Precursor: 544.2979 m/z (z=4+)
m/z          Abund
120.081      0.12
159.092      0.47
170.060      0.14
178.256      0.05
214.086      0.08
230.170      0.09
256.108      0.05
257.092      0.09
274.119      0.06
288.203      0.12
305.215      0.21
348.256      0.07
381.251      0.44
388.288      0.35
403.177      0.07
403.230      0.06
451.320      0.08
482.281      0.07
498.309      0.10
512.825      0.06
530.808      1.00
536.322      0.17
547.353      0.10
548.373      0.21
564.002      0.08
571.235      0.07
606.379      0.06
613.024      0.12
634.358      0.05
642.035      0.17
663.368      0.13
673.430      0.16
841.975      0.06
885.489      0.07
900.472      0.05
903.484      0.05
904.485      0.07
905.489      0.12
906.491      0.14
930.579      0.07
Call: WSFM[+15.9949]NK[+304.2071]PSDGRPK[+304.2071]
Estimated confidence: 99%
Also possible: none in contention
Theoretical neutral mass: 2173.1599 Da; Mass error: +1.2 ppm; Bonds covered: 9 of 12; Species: Mus musculus; Order not fixed by the main ion series: F3-M4, S8-D9, G10-R11
Fragment assignments:
- 120.081: imm(F)
- 159.092: imm(W)
- 256.108: b2-18
- 274.119: b2
- 305.215: whole tag
- 381.251: y4^2+
- 403.177: b3-18
- 451.320: y1
- 482.281: y6^2+
- 498.309: y8^3+
- 530.808: y7^2+
- 536.322: y9^3+
- 547.353: internal NK[+304.2071]
- 548.373: y2
- 634.358: y11^3+
- 663.368: y12^3+

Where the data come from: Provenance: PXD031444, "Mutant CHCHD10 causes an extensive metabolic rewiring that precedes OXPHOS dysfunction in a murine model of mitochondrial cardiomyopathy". Sampled organism(s): Mus musculus. Sample details: material: heart. Enzymatic digestion was performed using trypsin. Mass spectrometer: Orbitrap Fusion Lumos. Fragmentation method: HCD.